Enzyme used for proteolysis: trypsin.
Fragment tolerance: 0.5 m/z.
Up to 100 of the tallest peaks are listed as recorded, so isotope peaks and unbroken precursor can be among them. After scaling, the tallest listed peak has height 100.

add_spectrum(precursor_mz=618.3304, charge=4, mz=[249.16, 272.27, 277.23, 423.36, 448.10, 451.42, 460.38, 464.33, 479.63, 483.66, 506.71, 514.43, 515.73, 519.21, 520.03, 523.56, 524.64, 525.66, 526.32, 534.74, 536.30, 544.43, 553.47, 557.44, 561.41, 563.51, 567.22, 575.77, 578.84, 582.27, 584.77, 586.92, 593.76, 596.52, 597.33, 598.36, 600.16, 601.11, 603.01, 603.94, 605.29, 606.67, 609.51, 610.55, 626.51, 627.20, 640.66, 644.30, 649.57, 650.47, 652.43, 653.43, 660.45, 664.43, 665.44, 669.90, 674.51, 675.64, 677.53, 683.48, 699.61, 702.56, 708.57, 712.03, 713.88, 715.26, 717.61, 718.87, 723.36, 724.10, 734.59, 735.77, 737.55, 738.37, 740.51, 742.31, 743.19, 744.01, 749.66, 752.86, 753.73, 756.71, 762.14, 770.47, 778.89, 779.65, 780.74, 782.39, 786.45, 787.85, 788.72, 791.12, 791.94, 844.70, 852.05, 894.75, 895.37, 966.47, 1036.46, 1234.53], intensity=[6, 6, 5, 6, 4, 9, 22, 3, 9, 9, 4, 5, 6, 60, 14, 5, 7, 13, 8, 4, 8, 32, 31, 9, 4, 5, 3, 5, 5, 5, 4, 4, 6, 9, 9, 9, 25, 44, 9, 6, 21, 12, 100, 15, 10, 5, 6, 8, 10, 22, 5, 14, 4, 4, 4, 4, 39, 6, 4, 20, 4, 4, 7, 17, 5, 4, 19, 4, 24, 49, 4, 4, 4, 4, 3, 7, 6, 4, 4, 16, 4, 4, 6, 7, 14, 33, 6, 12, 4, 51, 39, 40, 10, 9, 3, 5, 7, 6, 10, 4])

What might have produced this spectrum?
IGVGEAVGVIAAQSIGEPGTQLTM[Oxidation]R
How sure: 99%
Next best: none in contention

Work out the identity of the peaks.
y8 2+ at 460.38; b12 2+ at 519.21; y4 at 536.30; y10 2+ at 553.47; a7 at 598.36; b7 at 626.51; y12-H2O 2+ at 644.30; y12 2+ at 653.43; y5 at 664.43; b15-H2O 2+ at 674.51; b8 or b15 2+ at 683.48; b16 2+ at 712.03; y13 2+ at 717.61; y14 2+ at 752.86; b9 at 782.39; b19-H2O 2+ or y16 2+ at 844.70; b11 at 966.47

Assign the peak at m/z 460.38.
m/z 460.38 is assigned as y8 2+, that is, the last 8 residues (PGTQLTMR), charge 2+.